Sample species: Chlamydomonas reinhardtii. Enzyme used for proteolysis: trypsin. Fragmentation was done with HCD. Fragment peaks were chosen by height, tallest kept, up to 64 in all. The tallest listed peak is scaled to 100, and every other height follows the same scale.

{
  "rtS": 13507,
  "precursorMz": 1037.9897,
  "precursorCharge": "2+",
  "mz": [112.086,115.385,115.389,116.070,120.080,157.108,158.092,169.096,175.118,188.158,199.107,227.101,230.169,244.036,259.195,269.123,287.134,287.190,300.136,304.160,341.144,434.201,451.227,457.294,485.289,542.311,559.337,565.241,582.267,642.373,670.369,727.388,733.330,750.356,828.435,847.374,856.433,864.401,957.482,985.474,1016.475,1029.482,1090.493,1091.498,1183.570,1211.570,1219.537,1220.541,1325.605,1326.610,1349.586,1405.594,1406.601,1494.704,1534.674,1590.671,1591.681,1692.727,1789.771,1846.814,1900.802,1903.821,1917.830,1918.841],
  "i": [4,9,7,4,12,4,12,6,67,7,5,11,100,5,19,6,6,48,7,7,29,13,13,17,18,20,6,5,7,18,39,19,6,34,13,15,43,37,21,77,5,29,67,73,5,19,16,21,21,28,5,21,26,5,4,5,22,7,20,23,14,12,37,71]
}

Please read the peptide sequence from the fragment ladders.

From precursor m/z 1037.9897 and charge 2+, the neutral mass comes to 2073.965 Da.

Beginning at water plus a proton (19.018), read the y ions from the C-terminus:
y1 175.118: +156.100 = R
y2 304.160: +129.042 = E
y3 451.227: +147.067 = F
y4 582.267: +131.040 = M
y6 750.356: +168.089 = a gap, perhaps A + P
y7 864.401: +114.045 = N
y9 1090.493: +226.092 = a gap, perhaps E + P
y10 1219.537: +129.044 = E
y12 1405.594: +186.057 = a gap, perhaps A + D, or E + G
y14 1590.671: +185.077 = a gap, perhaps A + N, or G + Q
Last y ion to whole peptide (MH+): 484.30 = a stretch that the mass alone does not identify

b ions: N-terminus first, starting mass one proton (1.007):
b1 287.190: +286.183 = G with the terminal +229.16
b3 485.289: +198.099 = a gap, perhaps P + T
b4 542.311: +57.022 = G
b5 670.369: +128.058 = Q
b6 727.388: +57.019 = G
b7 856.433: +129.045 = E
b8 985.474: +129.041 = E
b10 1211.570: +226.096 = a gap, perhaps E + P
b11 1325.605: +114.035 = N

Sequence with mass gaps: [TMT6plex]-G<198.099>GQGEE<226.096>N<168.089>MFER.

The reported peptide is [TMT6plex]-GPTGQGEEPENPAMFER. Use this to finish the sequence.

PT weighs 198.100, for the gap of 198.099.
PE weighs 226.095, for the gap of 226.096.
PA weighs 168.090, for the gap of 168.089.
Peptide mass: 2073.963 Da (calculated).

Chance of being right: 99%
Labelled peaks: 112.086 imm. R-NH3, 120.080 imm. F, 157.108 y1-H2O, 158.092 y1-NH3, 169.096 int PA, 175.118 y1, 199.107 int PT, 227.101 int EP, 230.169 tag ion, 259.195 a1, 287.134 y2-NH3, 287.190 b1, 300.136 int PAM, 304.160 y2, 341.144 int PEN, 434.201 y3-NH3, 451.227 y3, 457.294 a3, 485.289 b3, 542.311 b4, 565.241 y4-NH3, 582.267 y4, 642.373 a5, 670.369 b5, 727.388 b6, 733.330 y6-NH3, 750.356 y6, 828.435 a7, 847.374 y7-NH3, 856.433 b7, 864.401 y7, 957.482 a8, 985.474 b8, 1090.493 y9, 1091.498 y9 M+1, 1183.570 a10, 1211.570 b10, 1219.537 y10, 1220.541 y10 M+1, 1325.605 b11, 1326.610 b11 M+1, 1405.594 y12, 1406.601 y12 M+1, 1590.671 y14